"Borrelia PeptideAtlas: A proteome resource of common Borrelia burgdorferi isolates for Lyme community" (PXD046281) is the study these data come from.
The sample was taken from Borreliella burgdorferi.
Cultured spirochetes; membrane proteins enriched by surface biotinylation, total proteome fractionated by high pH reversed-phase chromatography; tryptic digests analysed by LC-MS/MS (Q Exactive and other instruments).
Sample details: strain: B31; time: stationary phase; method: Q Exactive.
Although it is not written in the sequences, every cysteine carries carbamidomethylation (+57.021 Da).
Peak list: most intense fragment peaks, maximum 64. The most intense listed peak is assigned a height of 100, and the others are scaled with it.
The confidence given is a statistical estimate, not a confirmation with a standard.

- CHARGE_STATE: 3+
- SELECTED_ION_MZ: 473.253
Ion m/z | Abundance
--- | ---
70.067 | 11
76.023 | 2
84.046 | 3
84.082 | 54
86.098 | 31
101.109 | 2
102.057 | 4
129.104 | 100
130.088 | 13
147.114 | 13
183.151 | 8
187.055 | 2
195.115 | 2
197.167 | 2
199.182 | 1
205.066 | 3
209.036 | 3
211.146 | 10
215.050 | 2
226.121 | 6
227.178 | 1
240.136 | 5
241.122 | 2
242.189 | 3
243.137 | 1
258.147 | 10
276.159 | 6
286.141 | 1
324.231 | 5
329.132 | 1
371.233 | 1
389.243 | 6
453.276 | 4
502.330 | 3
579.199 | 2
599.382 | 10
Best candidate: unknown
Neutral mass: 1416.737 Da